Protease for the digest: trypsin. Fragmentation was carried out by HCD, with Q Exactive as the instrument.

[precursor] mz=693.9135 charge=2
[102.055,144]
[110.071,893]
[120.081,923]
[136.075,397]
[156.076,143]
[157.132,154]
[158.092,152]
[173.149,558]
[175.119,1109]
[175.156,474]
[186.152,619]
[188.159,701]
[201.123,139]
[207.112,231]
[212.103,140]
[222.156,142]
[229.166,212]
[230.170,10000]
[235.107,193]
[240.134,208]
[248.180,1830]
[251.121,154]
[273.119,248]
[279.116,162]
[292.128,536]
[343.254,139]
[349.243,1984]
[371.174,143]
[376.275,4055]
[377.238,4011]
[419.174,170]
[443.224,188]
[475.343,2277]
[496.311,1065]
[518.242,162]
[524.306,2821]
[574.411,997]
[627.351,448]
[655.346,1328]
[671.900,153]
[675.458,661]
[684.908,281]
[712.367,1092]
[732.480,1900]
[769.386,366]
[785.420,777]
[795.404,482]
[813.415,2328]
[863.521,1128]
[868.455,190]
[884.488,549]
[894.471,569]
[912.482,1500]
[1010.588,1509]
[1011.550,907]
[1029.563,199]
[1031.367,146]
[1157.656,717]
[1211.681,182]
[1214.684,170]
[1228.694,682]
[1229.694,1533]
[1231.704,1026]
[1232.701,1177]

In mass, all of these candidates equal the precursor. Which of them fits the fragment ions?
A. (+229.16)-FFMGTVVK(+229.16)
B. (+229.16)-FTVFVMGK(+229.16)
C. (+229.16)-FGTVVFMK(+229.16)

A, peptide (+229.16)-FFMGTVVK(+229.16). Count the b and y ions that match: 14 for A, 4 for B and 4 for C.

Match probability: 0.99
Explained peaks:
120.081 imm. F
201.123 int TV
230.170 intact tag
251.121 int FM-CO
279.116 int FM
349.243 a1
376.275 y1
377.238 b1
475.343 y2
496.311 a2
524.306 b2
574.411 y3
627.351 a3
655.346 b3
675.458 y4
684.908 p-H2O²⁺
712.367 b4
732.480 y5
785.420 a5
795.404 b5-H2O
813.415 b5
863.521 y6
884.488 a6
894.471 b6-H2O
912.482 b6
1010.588 y7
1011.550 b7